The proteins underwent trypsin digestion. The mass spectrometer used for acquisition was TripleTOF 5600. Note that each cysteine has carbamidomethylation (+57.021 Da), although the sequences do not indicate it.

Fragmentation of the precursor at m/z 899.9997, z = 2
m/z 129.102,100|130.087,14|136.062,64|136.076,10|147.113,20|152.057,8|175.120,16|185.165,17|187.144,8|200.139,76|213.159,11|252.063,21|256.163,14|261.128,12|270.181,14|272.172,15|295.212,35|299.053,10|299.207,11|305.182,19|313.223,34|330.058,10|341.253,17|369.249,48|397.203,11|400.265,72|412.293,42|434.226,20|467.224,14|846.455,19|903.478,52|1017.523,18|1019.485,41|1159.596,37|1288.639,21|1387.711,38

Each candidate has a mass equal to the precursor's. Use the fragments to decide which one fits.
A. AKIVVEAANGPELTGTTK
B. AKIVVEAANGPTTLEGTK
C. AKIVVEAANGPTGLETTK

Pick B, AKIVVEAANGPTTLEGTK. Matched b and y ions per candidate: 10 for A, 12 for B and 10 for C.

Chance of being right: 99%
Ions assigned:
129.102  y1-H2O
130.087  y1-NH3
147.113  y1
185.165  internal IV-CO
200.139  b2
213.159  internal IV
295.212  b3-H2O
305.182  y3
313.223  b3
341.253  internal KIV
412.293  b4
434.226  y4
846.455  y8
903.478  y9
1017.523  y10
1159.596  y12
1288.639  y13
1387.711  y14